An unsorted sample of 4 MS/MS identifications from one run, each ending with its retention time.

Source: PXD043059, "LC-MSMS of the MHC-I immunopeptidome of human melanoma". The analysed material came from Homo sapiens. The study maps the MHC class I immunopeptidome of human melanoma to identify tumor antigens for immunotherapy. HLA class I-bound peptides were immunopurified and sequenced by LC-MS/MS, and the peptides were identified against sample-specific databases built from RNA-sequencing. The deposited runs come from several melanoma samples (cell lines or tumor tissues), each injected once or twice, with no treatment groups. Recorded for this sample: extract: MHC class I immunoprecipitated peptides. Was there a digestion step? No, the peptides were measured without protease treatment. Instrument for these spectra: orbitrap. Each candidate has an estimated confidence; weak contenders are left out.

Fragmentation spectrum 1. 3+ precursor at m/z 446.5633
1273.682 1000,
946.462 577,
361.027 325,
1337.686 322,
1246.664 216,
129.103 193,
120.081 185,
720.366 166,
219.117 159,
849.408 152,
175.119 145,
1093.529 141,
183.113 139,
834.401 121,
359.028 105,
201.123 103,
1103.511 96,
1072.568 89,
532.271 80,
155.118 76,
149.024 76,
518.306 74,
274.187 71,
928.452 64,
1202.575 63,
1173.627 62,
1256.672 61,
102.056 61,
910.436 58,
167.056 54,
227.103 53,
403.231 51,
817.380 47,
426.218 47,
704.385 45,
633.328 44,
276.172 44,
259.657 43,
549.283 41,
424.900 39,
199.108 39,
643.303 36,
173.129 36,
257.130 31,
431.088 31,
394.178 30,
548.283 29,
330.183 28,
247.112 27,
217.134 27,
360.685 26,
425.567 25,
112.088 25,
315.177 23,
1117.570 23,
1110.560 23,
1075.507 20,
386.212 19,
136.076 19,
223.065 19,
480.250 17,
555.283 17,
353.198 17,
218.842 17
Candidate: EVFKSSQEEVR
Certainty: very strong, 99%
Other possibilities: none in contention
Fragment ions:
a(1): 102.06
imm. R-NH3: 112.09
imm. F: 120.08
y(1): 175.12
a(2): 201.12
y(2): 274.19
y(3): 403.23
y(4): 532.27
y(9)++: 555.28
y(5)-NH3: 643.30
y(7)-NH3: 817.38
y(7): 834.40
Apparently also in the isolation window: M[+15.9949]VFPESDSQKR (3+, m/z 447.22): b(2) 247.11, b(3) 394.18, y(4) 518.31, y(5) 633.33, y(6) 720.37, y(7) 849.41, y(8) 946.46, y(9) 1093.53
Recorded at 31.4 min

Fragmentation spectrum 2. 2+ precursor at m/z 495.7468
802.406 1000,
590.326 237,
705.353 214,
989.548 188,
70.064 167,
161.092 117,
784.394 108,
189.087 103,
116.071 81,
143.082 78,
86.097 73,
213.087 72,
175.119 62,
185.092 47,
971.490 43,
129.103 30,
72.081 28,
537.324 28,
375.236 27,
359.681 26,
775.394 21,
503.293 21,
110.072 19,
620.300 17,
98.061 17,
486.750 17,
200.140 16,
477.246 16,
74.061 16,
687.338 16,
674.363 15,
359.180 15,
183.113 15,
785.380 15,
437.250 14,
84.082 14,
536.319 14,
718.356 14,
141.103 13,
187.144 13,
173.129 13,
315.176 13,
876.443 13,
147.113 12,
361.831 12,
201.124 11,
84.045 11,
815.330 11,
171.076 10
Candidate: STPDSQSLR
Certainty: very strong, 99%
Other possibilities: none in contention
Fragment ions:
imm. P: 70.06
imm. T: 74.06
imm. Q-NH3: 84.05
imm. L/I: 86.10
a(2): 161.09
b(2)-H2O: 171.08
internal SL-CO: 173.13
y(1): 175.12
internal SL-H2O: 183.11
internal PD-CO: 185.09
b(2): 189.09
internal SL: 201.12
internal PD: 213.09
y(3): 375.24
y(4): 503.29
y(5): 590.33
y(6)-H2O: 687.34
y(6): 705.35
y(7)-H2O: 784.39
y(7)-NH3: 785.38
y(7): 802.41
Recorded at 25.0 min

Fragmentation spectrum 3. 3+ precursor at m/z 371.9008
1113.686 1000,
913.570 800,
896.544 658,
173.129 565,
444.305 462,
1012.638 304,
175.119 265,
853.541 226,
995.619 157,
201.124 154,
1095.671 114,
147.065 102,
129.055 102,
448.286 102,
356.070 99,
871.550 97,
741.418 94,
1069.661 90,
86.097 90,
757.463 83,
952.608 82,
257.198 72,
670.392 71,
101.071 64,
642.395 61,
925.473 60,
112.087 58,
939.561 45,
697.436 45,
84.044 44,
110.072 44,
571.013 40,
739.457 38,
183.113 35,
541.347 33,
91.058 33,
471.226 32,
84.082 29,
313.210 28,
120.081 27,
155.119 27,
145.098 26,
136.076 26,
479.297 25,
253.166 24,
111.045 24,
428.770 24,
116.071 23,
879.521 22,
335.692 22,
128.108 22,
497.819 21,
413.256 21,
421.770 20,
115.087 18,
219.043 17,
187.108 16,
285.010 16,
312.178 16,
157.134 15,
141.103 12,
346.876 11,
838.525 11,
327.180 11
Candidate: TVALREIRR
Certainty: very strong, 99%
Other possibilities: none in contention
Fragment ions:
imm. E-H2O: 84.04
imm. L/I: 86.10
imm. R-NH3: 112.09
a(2): 173.13
y(1): 175.12
b(2)-H2O: 183.11
b(2): 201.12
y(2)-H2O: 313.21
y(6)-NH3++: 413.26
y(6)++: 421.77
y(3): 444.31
y(7)-H2O++: 448.29
y(8)-H2O++: 497.82
b(5): 541.35
a(6): 642.40
b(6): 670.39
y(7)-NH3: 896.54
y(7): 913.57
y(8)-NH3: 995.62
y(8): 1012.64
p: 1113.69
Recorded at 31.8 min

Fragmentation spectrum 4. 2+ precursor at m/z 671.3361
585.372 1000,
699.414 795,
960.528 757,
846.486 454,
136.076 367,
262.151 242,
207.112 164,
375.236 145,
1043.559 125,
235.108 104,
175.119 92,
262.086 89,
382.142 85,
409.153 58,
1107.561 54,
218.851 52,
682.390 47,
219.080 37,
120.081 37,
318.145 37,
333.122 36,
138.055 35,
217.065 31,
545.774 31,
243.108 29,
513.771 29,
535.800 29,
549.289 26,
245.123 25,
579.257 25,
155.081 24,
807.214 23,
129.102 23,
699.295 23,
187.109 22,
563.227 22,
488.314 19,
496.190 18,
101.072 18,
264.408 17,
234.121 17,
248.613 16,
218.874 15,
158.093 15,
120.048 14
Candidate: YAM[+15.9949]NFNPIISR
Certainty: very strong, 99%
Other possibilities: none in contention
Fragment ions:
imm. F: 120.08
imm. Y: 136.08
y(1)-NH3: 158.09
y(1): 175.12
a(2): 207.11
internal AM[+15.9949]: 219.08
b(2): 235.11
y(2)-NH3: 245.12
internal M[+15.9949]N: 262.09
y(2): 262.15
b(3)-CH4SO: 318.15
internal AM[+15.9949]N: 333.12
y(3): 375.24
b(3): 382.14
internal M[+15.9949]NF: 409.15
y(4): 488.31
b(4): 496.19
y(9)-NH3++: 545.77
b(5)-CH4SO: 579.26
y(5): 585.37
y(6)-NH3: 682.39
y(6): 699.41
y(7): 846.49
y(8): 960.53
y(9)-CH4SO: 1043.56
y(9): 1107.56
Recorded at 63.5 min